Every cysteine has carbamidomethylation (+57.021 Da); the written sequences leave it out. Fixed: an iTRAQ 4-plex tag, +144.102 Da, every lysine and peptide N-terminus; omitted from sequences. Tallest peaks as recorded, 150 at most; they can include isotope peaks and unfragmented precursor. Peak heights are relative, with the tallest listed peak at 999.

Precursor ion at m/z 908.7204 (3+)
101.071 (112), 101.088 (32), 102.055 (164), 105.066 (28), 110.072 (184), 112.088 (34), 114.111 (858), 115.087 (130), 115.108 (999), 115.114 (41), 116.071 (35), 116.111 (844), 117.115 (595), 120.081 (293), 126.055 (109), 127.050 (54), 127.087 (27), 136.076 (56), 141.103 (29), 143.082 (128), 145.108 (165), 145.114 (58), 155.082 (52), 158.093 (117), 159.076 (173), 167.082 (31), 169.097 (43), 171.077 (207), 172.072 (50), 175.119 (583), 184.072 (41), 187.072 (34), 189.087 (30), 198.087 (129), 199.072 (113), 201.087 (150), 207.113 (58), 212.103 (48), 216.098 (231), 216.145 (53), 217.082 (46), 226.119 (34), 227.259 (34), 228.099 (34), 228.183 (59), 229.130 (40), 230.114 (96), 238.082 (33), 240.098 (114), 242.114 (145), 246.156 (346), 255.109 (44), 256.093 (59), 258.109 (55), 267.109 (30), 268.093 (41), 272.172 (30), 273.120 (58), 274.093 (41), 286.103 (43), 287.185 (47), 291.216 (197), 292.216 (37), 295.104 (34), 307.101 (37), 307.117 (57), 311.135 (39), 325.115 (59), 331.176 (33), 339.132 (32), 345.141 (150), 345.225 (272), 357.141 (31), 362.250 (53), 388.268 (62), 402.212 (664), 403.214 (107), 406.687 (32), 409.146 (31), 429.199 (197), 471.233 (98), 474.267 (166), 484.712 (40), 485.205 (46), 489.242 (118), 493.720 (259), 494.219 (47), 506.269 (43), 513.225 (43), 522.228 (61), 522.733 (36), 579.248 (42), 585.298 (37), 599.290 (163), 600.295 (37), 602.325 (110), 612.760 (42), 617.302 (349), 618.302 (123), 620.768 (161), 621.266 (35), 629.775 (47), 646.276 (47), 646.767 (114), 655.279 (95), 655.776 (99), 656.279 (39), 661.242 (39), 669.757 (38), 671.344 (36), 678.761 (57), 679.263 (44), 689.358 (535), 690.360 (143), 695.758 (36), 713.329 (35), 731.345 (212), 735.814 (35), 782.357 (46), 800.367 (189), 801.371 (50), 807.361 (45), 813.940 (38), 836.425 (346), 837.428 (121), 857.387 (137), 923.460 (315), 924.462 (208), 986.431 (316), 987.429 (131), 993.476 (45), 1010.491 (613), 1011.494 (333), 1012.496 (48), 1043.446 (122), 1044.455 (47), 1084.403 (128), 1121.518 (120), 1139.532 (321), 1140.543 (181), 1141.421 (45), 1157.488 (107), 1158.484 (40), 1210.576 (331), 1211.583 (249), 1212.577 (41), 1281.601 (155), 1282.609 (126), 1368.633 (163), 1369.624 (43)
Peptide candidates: {"AADSQNS[Phospho]GEGNTSAAESSFSQEVAR": 0.99}
Modifications: phosphorylation on S7 | Calculated mass: 2723.1430 Da | Precursor error: -1.3 ppm | Explained intensity: 79% | Backbone bonds with an ion: 21 of 24 | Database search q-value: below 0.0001 | Residues the ladder does not order: S7-E9, N11-T12
What each peak is: 175.119 -> y1 +R | 246.156 -> y2 +A | 345.225 -> y3 +V | 474.267 -> y4 +E | 602.325 -> y5 +Q | 689.358 -> y6 +S | 836.425 -> y7 +F | 923.460 -> y8 +S | 1010.491 -> y9 +S | 1139.532 -> y10 +E | 1210.576 -> y11 +A | 1281.601 -> y12 +A | 1368.633 -> y13 +S | 216.145 -> b1 +A | 287.185 -> b2 +A | 402.212 -> b3 +D | 489.242 -> b4 +S | 617.302 -> b5 +Q | 731.345 -> b6 +N | 1084.403 -> b9 +S[Phospho]GE | 1141.421 -> b10 +G | 158.093 -> y1-NH3 | 229.130 -> y2-NH3 | 585.298 -> y5-NH3 | 671.344 -> y6-H2O | 993.476 -> y9-NH3 | 1121.518 -> y10-H2O | 471.233 -> b4-H2O | 599.290 -> b5-H2O | 713.329 -> b6-H2O | 800.367 -> b7-H3PO4 | 857.387 -> b8-H3PO4 | 986.431 -> b9-H3PO4 | 1043.446 -> b10-H3PO4 | 1157.488 -> b11-H3PO4 | 115.087 -> internal-AA-CO | 143.082 -> internal-AA | 159.076 -> internal-SA | 171.077 -> internal-TS-H2O | 172.072 -> internal-GN | 187.072 -> internal-AD | 189.087 -> internal-TS | 198.087 -> internal-SQ-H2O | 199.072 -> internal-ES-H2O | 201.087 -> internal-AE | 212.103 -> internal-SAA-H2O | 216.098 -> internal-SQ | 217.082 -> internal-ES | 230.114 -> internal-SAA | 240.098 -> internal-QE-H2O | 255.109 -> internal-GNT-H2O | 258.109 -> internal-QE | 273.120 -> internal-GNT | 345.141 -> internal-SQE | 101.071 -> imm. Q | 102.055 -> imm. E | 112.088 -> imm. R-NH3 | 120.081 -> imm. F | 145.108 -> whole tag | 114.111 -> tag reporter | 115.108 -> tag reporter | 115.114 -> tag reporter | 116.111 -> tag reporter | 117.115 -> tag reporter | 403.214 -> b3 isotope | 600.295 -> b5-H2O isotope | 618.302 -> b5 isotope | 690.360 -> y6 isotope | 801.371 -> b7-H3PO4 isotope | 837.428 -> y7 isotope | 924.462 -> y8 isotope | 987.429 -> b9-H3PO4 isotope | 1011.494 -> y9 isotope | 1012.496 -> y9 2nd isotope | 1044.455 -> b10-H3PO4 isotope | 1140.543 -> y10 isotope | 1158.484 -> b11-H3PO4 isotope | 1211.583 -> y11 isotope | 1212.577 -> y11 2nd isotope | 1282.609 -> y12 isotope

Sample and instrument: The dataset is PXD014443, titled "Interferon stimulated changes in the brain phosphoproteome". The sample under study is from Mus musculus. Sample conditions: material: primary astrocytes; extract: singly phosphorylated peptides; fraction: 2. Proteins were subjected to digestion with trypsin. Spectrometer: Q Exactive.